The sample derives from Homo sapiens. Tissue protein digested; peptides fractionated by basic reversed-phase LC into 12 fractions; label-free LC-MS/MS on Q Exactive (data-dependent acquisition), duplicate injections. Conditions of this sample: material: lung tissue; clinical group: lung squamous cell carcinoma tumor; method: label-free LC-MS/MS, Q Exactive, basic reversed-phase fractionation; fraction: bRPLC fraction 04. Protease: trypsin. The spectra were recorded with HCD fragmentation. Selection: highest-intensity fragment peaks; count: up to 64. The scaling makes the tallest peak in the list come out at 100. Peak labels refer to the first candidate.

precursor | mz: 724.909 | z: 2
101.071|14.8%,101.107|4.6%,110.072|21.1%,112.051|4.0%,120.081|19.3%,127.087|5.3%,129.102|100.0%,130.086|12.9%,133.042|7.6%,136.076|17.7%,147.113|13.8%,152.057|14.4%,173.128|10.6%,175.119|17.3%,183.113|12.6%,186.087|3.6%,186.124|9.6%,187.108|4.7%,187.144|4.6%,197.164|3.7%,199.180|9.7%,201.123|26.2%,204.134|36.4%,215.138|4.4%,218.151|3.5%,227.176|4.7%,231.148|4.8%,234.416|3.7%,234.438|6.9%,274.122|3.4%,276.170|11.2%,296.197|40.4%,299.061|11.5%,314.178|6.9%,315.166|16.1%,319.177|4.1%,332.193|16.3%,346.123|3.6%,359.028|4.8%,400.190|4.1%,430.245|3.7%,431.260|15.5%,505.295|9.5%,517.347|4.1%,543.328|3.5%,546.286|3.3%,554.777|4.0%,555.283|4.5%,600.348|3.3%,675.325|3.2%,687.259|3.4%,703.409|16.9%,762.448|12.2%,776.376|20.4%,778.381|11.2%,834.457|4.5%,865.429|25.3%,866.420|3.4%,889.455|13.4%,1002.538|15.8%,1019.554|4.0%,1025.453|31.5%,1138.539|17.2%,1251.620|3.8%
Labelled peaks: 101.071 [immonium Q]; 101.107 [immonium K]; 120.081 [immonium F]; 129.102 [y1-H2O]; 130.086 [y1-NH3]; 147.113 [y1]; 186.124 [y2-H2O]; 187.108 [y2-NH3]; 204.134 [y2]; 315.166 [y3-NH3]; 319.177 [b2]; 332.193 [y3]; 346.123 [int TED]; 430.245 [b3-NH3]; 431.260 [y4]; 543.328 [b4-NH3]; 546.286 [y5]; 675.325 [y6]; 776.376 [y7]; 889.455 [y8]; 1002.538 [y9]
Leading candidate: (carb)-KFKLITEDVQGK (0.98)
Modifications: carbamylation on the N-terminus | Formula: C65H109N17O20 | Theoretical neutral mass: 1447.8035 Da | Share of listed intensity explained: 44% | Bond coverage: 10 of 11